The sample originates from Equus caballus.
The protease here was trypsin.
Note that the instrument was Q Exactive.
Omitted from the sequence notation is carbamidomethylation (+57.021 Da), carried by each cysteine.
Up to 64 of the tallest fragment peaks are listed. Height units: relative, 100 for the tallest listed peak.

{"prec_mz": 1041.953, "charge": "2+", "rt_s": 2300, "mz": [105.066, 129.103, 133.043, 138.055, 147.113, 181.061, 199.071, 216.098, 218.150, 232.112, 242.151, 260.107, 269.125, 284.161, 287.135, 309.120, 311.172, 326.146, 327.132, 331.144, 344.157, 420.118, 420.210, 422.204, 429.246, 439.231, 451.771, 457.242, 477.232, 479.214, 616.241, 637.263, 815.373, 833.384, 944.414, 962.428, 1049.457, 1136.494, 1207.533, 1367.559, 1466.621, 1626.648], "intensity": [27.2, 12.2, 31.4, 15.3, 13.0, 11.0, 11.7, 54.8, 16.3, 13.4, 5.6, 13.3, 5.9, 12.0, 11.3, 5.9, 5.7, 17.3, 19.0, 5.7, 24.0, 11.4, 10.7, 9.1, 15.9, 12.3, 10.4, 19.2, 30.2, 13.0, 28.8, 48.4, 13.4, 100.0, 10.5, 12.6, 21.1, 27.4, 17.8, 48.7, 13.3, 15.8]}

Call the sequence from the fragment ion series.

With a charge of 2+, the precursor at m/z 1041.953 amounts to 2081.891 Da as a neutral molecule.

Here is the y series, read from the C-terminus and starting from water plus a proton (19.018):
y1 147.113: +128.095 = K
y2 218.150: +71.037 = A
y4 420.210: +202.060 = a gap that fits A + M, or D + S (order open)
y5 477.232: +57.022 = G
y6 637.263: +160.031 = C(+57.02)
y8 833.384: +196.121 = a gap that fits P + V (order open)
y9 962.428: +129.044 = E
y10 1049.457: +87.029 = S
y11 1136.494: +87.037 = S
y12 1207.533: +71.039 = A
y13 1367.559: +160.026 = C(+57.02)
y14 1466.621: +99.062 = V
y15 1626.648: +160.027 = C(+57.02)
How far from the last y ion to MH+? 456.25 = a gap, not read here

b ions: N-terminus first, starting mass one proton (1.007):
b2 216.098: +215.091 = a gap that fits N + T, or Q + S (order open)
b3 287.135: +71.037 = A
b4 344.157: +57.022 = G
b5 457.242: +113.085 = L/I

Together the steps give [215.091 Da]AGLCVCASSE[196.121 Da]CG[202.060 Da]AK, with each open stretch written as its mass. L = Leu or Ile.

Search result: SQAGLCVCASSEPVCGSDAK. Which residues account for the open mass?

215.091: SQ, 215.091 by calculation
196.121: PV, 196.121 by calculation
202.060: SD, 202.059 by calculation
Whole peptide: calculated 2081.882 Da, measured 2081.891.

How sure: 99%
Ion assignments: y(1)-18 = 129.103; imm(C(cam)) = 133.043; y(1) = 147.113; b(2)-17 = 199.071; b(2) = 216.098; y(2) = 218.150; int. CV-28 = 232.112; int. AGL = 242.151; int. CV = 260.107; b(3)-18 = 269.125; b(3) = 287.135; b(4)-18 = 326.146; b(4)-17 = 327.132; int. GLC = 331.144; b(4) = 344.157; int. CGSD = 420.118; y(4) = 420.210; a(5) = 429.246; b(5)-18 = 439.231; b(5) = 457.242; y(5) = 477.232; int. PVCGSD = 616.241; y(6) = 637.263; y(8)-18 = 815.373; y(8) = 833.384; y(9)-18 = 944.414; y(9) = 962.428; y(10) = 1049.457; y(11) = 1136.494; y(12) = 1207.533; y(13) = 1367.559; y(14) = 1466.621; y(15) = 1626.648